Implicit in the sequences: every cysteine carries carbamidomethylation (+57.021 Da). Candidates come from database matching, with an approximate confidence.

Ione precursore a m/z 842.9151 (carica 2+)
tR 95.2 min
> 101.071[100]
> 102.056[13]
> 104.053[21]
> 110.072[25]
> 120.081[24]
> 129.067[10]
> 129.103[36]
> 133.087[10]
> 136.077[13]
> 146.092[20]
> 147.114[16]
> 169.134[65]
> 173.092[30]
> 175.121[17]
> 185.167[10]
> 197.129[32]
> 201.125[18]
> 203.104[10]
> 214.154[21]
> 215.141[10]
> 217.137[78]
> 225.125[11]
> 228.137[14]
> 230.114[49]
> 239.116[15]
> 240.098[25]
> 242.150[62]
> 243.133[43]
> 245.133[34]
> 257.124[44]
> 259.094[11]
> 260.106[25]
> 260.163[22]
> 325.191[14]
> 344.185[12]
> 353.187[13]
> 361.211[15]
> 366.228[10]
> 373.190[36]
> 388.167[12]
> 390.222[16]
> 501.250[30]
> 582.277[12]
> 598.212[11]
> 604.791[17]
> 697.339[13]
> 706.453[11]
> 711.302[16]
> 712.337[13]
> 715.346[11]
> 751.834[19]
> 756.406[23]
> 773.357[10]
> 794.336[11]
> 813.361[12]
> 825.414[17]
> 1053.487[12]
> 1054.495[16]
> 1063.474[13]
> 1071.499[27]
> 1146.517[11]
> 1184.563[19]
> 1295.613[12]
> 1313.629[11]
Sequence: LMQQIDEDHTLTQL [probable, 90%]
Modified residues: none | Molecular formula: C71H117N19O26S | Share of listed intensity explained: 42% | Bond coverage: 6 of 13 | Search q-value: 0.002 | Specificity: one end was not made by the enzyme | Order not shown by the fragments: L1-M2, D6-L11, Q13-L14
Marked peaks: 101.071 imm(Q), 102.056 imm(E), 104.053 imm(M), 110.072 imm(H), 217.137 a2, 242.150 y2-H2O, 243.133 y2-NH3, 245.133 b2, 260.163 y2, 344.185 y3-NH3, 361.211 y3, 373.190 b3, 388.167 internal MQQ, 501.250 b4, 712.337 b6-NH3, 1053.487 y9-H2O, 1071.499 y9, 1184.563 y10, 1295.613 y11-NH3

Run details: organism=Marchantia polymorpha. The study sets up miniTurbo-based proximity biotin labelling in the liverwort Marchantia polymorpha, using the plasma membrane SNARE proteins MpSYP12A and MpSYP13B as baits. Streptavidin pulldowns are compared with a Myc co-immunoprecipitation approach to identify candidate interactors of each SNARE. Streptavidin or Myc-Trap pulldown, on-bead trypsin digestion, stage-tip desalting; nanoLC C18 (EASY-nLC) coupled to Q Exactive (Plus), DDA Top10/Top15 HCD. Digestion enzyme: trypsin. MS2 spectra: HCD, acquired on Q Exactive.